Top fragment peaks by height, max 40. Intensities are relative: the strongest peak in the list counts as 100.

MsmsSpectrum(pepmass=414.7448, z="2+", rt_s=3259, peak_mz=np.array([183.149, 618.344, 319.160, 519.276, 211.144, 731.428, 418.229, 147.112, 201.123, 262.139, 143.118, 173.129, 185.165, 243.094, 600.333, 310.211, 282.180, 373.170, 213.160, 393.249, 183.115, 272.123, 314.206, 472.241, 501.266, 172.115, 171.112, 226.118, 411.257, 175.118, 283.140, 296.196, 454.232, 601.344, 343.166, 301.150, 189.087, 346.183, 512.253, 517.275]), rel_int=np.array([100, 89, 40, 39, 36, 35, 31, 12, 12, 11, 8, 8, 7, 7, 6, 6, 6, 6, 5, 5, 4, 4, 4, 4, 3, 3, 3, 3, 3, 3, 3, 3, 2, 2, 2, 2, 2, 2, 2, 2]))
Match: PIVTVGDK - 99%
Modifications: none
Calculated mass: 827.4753 Da
Mass error: -0.3 ppm
Explained intensity: 89%
Bonds covered: 7 of 7
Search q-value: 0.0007
Taxon: Bdellovibrio bacteriovorus
Neutral mass: 827.475 Da
Order not shown by the fragments: none
Labelled peaks: 147.11: y1, 173.13: int(VT-CO), 183.15: a2, 185.17: int(IV-CO), 201.12: int(VT), 211.14: b2, 213.16: int(IV), 262.14: y2, 272.12: int(VGD), 296.20: int(IVT-H2O), 301.15: y3-H2O, 310.21: b3, 314.21: int(IVT), 319.16: y3, 373.17: int(TVGD), 393.25: b4-H2O, 411.26: b4, 418.23: y4, 501.27: y5-H2O, 519.28: y5, 600.33: y6-H2O, 618.34: y6, 731.43: y7

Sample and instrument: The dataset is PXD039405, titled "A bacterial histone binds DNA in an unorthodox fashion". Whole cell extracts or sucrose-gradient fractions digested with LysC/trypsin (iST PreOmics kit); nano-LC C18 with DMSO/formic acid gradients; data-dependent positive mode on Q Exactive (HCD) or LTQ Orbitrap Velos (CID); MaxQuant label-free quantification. Sample conditions: organism: Bdellovibrio bacteriovorus; material: cells; extract: whole cell extract; method: Q Exactive, HCD, 120 min gradient. Digestion: trypsin. These are HCD spectra.